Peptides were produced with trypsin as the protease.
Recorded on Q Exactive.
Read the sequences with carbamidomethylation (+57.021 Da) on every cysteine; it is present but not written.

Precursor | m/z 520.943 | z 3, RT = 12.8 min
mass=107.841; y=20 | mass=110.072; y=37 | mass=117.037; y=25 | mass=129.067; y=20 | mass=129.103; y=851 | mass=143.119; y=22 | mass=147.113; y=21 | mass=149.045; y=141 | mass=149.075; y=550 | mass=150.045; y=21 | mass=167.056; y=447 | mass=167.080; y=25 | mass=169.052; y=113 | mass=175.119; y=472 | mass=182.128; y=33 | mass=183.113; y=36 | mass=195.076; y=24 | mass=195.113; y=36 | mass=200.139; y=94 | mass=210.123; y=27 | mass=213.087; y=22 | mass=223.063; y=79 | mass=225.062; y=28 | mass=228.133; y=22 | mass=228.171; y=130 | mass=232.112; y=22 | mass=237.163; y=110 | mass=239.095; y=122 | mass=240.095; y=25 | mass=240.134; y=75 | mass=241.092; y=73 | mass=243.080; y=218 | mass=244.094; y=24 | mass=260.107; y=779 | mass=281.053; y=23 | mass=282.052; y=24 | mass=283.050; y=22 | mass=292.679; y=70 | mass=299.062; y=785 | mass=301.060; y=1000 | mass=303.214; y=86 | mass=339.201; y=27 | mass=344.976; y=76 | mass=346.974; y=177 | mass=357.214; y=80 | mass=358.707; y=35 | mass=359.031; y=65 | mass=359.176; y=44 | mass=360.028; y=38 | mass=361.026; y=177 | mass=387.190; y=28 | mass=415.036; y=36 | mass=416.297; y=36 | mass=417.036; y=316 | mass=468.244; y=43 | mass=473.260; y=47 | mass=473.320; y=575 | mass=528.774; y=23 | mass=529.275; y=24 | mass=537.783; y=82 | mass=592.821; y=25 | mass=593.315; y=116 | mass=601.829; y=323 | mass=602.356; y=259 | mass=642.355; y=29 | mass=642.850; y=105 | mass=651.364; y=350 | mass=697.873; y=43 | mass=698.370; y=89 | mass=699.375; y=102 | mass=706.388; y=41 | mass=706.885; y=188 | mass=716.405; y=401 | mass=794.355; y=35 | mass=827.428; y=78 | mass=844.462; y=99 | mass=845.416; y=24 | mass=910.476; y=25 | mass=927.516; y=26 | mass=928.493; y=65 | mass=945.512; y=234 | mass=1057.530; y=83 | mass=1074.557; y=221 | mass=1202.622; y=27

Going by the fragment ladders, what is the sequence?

The precursor appears at m/z 520.943 with charge 3+; its neutral mass is 1559.807 Da.

y series, C-terminal residue first, counted from water plus a proton (19.018):
y1 175.119: +156.101 = R
y2 303.214: +128.095 = K
y3 416.297: +113.083 = L/I
y4 473.320: +57.023 = G
y6 716.405: +243.085 = a gap that fits D + Q, or E + N, or G + W (order open)
y7 844.462: +128.057 = Q
y8 945.512: +101.050 = T
y9 1074.557: +129.045 = E
Last y -> MH+ (whole peptide): 486.26 = residues not identified by this step

The b-ion series, read from the N-terminus, with a start of 1.007 (one proton):
b2 260.107: +259.100 = a gap that fits C(+57.02) + V, or M + Q (order open)
b3 359.176: +99.069 = V
b(n) 845.416: +486.240 = residues not identified by this step

Given the precursor mass, the b ion at 359.176 and the y ion at 1074.557 break bonds that are 128.09 apart: K

These singly charged ions give only part of the sequence: <gap 259.100>VKETQ<gap 243.085>GLKR. Read L as L or I.

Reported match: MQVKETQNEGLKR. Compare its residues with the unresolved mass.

259.100 = MQ (calculated 259.099)
243.085 = NE (calculated 243.086)
Its calculated mass is 1559.809 Da, and the precursor gives 1559.807.

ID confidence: 0.99
Labelled peaks: 260.11 -> b2; 473.32 -> y4; 175.12 -> y1; 716.41 -> y6; 651.36 -> y11^2+; 601.83 -> y10^2+; 945.51 -> y8; 1074.56 -> y9; 243.08 -> b2-NH3; 706.89 -> y12-NH3^2+; 228.17 -> int(VK); 593.32 -> y10-NH3^2+; 237.16 -> y4^2+; 642.85 -> y11-NH3^2+; 699.38 -> y6-NH3; 844.46 -> y7; 200.14 -> y3-NH3^2+; 303.21 -> y2; 1057.53 -> y9-NH3; 537.78 -> y9^2+; 357.21 -> int(VKE); 292.68 -> y5-H2O^2+; 928.49 -> y8-NH3; 473.26 -> y8^2+; 359.18 -> b3; 706.39 -> y12-H2O^2+; 416.30 -> y3; 358.71 -> y6^2+; 642.36 -> y11-H2O^2+; 339.20 -> int(VKE-H2O); 592.82 -> y10-H2O^2+; 529.28 -> y9-H2O^2+ isotope; 845.42 -> b7; 244.09 -> int(NE); 528.77 -> y9-H2O^2+; 228.13 -> int(QV); 232.11 -> a2